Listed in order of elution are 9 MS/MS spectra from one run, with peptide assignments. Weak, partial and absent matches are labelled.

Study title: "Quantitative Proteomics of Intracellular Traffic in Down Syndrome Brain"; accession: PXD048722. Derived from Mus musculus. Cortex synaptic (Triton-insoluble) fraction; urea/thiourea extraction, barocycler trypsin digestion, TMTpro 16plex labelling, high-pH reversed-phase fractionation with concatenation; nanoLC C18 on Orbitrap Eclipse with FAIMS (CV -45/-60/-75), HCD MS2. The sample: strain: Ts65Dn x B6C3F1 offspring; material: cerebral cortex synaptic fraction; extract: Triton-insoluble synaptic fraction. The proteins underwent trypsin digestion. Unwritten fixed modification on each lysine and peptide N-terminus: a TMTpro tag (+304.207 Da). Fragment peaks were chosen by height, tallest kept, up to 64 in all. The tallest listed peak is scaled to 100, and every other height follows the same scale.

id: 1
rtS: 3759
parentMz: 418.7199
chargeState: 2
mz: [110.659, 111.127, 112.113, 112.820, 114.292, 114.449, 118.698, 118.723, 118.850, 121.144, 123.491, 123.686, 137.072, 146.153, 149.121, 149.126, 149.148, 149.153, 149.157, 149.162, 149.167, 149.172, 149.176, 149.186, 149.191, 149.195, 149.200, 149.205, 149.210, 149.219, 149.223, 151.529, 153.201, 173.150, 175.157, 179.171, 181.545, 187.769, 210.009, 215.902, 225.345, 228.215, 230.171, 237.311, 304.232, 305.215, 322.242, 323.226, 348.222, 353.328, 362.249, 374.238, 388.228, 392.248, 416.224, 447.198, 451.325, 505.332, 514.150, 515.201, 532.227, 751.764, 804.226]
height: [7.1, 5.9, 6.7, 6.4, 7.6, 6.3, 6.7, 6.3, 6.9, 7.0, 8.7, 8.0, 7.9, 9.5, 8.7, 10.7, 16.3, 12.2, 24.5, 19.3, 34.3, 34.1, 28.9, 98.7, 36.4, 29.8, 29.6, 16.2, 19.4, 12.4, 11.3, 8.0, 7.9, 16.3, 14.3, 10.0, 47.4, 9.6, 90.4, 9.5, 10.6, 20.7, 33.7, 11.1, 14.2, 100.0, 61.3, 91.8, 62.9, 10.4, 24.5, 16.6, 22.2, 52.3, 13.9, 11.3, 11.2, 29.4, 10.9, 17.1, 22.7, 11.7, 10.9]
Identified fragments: no ion series assigned
Plausible peptides: unidentified
Observed mass: 835.425 Da

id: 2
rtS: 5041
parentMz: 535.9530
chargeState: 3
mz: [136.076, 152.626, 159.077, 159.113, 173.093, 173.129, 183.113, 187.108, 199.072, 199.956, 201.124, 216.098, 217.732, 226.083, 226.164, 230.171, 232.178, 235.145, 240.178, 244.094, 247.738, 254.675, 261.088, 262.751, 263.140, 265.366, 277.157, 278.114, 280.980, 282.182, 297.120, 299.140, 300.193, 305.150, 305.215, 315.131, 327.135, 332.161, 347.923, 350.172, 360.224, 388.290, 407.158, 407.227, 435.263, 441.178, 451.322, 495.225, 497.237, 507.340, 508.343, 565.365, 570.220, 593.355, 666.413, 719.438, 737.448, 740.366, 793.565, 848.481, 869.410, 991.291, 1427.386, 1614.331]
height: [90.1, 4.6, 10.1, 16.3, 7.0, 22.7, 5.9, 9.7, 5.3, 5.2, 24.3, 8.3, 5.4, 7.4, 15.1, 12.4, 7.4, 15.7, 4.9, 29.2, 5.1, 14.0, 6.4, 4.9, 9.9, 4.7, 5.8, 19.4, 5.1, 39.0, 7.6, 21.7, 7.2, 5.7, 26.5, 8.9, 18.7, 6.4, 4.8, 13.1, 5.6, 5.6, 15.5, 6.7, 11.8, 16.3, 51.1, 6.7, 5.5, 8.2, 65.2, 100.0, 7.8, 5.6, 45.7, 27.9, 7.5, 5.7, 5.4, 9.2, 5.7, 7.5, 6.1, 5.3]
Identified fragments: no ion series assigned
Plausible peptides: unassigned
Observed mass: 1604.837 Da

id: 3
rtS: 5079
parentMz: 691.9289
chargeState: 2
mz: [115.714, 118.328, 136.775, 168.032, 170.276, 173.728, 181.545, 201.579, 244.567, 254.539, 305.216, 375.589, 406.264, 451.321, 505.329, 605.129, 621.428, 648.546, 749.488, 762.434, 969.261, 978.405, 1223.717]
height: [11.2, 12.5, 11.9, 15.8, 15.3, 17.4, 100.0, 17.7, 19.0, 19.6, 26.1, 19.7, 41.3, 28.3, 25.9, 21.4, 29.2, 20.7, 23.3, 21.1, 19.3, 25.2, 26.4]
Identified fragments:
305.216  cleaved tag
406.264  b1
451.321  y1
505.329  b2
621.428  y3
749.488  y5
762.434  b5
Plausible peptides:
1) TVEGAGLK | 75%
Observed mass: 1381.843 Da

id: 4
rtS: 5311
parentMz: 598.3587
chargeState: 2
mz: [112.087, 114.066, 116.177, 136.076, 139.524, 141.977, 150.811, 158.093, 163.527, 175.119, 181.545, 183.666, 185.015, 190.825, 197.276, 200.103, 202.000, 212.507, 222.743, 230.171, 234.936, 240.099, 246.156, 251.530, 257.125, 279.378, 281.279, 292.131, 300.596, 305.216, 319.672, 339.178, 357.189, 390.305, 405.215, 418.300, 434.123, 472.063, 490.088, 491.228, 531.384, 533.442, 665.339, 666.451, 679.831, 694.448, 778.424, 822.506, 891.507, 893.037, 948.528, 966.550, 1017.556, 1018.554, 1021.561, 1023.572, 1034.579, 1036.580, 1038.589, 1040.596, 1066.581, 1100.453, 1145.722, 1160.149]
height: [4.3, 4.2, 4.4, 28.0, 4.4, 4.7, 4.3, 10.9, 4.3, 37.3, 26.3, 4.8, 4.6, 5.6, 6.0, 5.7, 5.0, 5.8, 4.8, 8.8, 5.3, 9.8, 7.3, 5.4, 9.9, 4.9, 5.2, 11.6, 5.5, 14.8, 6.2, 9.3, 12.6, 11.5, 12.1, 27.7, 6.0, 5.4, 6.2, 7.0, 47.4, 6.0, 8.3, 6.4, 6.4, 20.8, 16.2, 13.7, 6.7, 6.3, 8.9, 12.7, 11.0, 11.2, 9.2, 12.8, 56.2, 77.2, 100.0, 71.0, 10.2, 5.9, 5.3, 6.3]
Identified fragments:
112.087  imm R-NH3
136.076  imm Y
158.093  y1-NH3
175.119  y1
246.156  y2
305.216  cleaved tag
357.189  y3-NH3
390.305  a1
405.215  int LYQ
418.300  b1
491.228  int YQQA
531.384  b2
665.339  y5
666.451  a3
694.448  b3
778.424  y6
822.506  b4
Plausible peptides:
1) LLYQQAR | 85%
Mods: only the fixed ones; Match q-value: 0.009; Observed mass: 1194.703 Da

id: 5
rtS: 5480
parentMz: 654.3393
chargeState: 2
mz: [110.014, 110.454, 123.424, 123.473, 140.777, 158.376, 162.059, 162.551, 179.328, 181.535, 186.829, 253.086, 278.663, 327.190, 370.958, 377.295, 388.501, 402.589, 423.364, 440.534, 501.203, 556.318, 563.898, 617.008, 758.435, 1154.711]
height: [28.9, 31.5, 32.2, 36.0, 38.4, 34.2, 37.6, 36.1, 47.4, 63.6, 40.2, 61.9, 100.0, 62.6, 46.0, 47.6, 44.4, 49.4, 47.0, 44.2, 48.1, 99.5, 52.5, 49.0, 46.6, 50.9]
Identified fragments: no ion series assigned
Plausible peptides: none found
Observed mass: 1306.664 Da

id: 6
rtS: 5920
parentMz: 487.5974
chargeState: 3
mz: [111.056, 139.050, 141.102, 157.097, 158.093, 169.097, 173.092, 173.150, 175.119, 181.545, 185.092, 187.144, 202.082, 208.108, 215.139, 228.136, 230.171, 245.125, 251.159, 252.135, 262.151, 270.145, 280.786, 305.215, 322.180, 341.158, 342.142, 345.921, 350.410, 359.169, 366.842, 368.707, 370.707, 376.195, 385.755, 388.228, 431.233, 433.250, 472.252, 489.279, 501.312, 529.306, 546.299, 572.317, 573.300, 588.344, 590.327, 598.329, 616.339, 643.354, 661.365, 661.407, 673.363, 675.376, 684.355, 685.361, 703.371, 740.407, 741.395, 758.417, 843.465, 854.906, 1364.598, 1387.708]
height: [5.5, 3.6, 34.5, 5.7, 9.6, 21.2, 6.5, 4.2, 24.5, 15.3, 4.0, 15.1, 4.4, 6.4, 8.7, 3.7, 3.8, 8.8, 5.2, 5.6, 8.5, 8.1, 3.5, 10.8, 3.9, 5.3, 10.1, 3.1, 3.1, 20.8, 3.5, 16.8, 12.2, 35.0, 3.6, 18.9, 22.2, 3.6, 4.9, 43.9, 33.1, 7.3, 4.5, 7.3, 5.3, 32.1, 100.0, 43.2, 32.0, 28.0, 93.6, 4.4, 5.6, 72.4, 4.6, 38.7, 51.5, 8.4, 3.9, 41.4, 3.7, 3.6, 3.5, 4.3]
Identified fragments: no ion series assigned
Plausible peptides: unassigned
Observed mass: 1459.770 Da

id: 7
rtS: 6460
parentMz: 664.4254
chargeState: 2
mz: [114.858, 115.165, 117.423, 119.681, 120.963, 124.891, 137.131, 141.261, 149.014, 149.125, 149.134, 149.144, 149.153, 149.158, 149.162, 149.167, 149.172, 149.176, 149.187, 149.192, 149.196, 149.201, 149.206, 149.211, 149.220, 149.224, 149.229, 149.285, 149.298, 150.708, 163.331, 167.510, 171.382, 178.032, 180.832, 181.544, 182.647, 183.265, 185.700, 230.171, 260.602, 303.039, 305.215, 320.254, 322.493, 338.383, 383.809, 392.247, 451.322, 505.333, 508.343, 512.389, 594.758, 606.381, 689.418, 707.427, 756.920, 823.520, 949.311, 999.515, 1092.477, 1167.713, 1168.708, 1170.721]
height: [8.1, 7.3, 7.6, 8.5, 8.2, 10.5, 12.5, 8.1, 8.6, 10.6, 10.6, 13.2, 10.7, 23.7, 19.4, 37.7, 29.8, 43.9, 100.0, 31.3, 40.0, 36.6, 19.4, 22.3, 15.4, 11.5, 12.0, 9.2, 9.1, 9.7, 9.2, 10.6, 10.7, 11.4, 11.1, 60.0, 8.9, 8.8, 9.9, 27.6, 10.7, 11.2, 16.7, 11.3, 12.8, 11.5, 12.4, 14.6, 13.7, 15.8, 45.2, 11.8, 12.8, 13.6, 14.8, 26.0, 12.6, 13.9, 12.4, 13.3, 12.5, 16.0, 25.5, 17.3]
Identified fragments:
305.215  cleaved tag
392.247  b1
451.322  y1
505.333  b2
508.343  y2
606.381  b3
689.418  b4-H2O
707.427  b4
823.520  y5
Plausible peptides:
1) SLTTLGK | 80%
Observed mass: 1326.836 Da

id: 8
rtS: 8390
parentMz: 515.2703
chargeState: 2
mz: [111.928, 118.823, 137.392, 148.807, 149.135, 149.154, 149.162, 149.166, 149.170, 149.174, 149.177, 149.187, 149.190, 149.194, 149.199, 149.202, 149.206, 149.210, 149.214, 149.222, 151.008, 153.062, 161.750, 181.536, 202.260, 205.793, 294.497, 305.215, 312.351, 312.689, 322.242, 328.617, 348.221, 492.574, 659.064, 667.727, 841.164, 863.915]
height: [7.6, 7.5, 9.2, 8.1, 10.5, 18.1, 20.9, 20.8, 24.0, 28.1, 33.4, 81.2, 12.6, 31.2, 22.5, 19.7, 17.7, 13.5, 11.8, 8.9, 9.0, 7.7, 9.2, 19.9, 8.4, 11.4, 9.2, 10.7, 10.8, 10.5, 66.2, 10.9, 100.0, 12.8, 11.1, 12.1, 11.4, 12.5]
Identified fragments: no ion series assigned
Plausible peptides: none found
Observed mass: 1028.526 Da

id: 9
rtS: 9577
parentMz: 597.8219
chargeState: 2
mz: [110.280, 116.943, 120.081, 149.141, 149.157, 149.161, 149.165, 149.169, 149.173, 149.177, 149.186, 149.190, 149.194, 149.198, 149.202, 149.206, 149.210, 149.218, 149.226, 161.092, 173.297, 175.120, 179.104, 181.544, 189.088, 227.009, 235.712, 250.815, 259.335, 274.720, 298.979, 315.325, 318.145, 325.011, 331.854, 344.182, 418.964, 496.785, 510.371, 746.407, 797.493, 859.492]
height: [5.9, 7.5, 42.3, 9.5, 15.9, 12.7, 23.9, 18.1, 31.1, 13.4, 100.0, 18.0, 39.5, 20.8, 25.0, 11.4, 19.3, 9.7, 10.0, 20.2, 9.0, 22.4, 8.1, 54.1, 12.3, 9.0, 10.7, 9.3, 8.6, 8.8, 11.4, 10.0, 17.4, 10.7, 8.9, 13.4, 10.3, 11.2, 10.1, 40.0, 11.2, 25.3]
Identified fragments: no ion series assigned
Plausible peptides: no confident match
Observed mass: 1193.629 Da